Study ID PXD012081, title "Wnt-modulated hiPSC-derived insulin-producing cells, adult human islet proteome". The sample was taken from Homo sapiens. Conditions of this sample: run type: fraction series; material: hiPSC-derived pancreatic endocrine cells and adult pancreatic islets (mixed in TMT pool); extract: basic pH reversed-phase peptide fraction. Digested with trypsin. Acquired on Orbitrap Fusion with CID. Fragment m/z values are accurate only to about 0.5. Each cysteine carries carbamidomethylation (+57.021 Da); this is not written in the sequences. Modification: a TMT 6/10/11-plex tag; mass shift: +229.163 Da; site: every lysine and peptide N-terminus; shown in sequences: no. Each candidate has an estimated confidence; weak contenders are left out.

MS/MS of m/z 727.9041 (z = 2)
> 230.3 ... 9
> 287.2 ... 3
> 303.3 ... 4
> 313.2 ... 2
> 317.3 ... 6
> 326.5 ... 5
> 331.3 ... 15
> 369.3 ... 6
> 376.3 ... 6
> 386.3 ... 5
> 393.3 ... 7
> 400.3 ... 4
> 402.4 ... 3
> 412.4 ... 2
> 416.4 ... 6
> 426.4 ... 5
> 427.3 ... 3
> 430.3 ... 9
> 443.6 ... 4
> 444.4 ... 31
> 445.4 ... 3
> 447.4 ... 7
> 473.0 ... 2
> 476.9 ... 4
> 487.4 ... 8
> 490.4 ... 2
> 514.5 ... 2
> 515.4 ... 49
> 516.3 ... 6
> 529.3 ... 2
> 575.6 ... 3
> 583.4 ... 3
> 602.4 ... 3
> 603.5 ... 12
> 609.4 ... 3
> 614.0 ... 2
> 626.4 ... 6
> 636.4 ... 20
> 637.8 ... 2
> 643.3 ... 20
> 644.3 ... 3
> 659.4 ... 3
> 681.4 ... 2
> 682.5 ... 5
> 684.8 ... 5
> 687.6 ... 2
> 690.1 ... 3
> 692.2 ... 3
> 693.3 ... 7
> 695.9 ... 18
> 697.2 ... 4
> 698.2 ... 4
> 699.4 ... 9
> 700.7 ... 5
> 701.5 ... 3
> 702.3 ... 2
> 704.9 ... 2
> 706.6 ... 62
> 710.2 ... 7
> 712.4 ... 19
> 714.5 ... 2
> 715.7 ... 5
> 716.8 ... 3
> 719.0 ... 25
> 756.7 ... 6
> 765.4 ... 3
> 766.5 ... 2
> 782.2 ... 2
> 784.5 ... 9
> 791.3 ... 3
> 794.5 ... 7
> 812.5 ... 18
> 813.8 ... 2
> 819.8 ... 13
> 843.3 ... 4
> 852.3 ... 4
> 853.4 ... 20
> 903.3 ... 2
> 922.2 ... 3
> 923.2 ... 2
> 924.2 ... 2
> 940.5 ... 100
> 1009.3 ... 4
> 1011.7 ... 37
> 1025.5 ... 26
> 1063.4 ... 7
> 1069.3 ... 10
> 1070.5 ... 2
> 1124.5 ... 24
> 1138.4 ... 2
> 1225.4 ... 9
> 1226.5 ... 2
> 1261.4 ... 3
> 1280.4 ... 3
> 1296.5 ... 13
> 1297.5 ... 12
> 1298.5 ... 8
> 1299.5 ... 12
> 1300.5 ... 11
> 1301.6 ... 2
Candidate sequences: {"TLAPSLPCPGGR": "firm, 99%"}
Modifications: only the fixed ones
Elemental formula: C60[13C]4H108N17[15N]O18S
Theoretical neutral mass: 1453.7914 Da
Explained intensity: 45%
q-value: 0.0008
Source protein: Armadillo repeat-containing X-linked protein 1 (ARMCX1, Q9P291)
Protein's organism: Homo sapiens
Residues whose order the peaks leave open: P7-C8, P9-R12
Fragment annotation:
386.3 → y4
643.3 → y6 +PC
843.3 → y8 +SL
940.5 → y9 +P
1011.7 → y10 +A
1124.5 → y11 +L
331.3 → b1 +T
444.4 → b2 +L
515.4 → b3 +A
699.4 → b5 +PS
812.5 → b6 +L
369.3 → y4-17
529.3 → y5-17
426.4 → b2-18
681.4 → b5-18
794.5 → b6-18
303.3 → a1
416.4 → a2
487.4 → a3
784.5 → a6
719.0 → parent-18^2
445.4 → b2 13C
516.3 → b3 13C
644.3 → y6 13C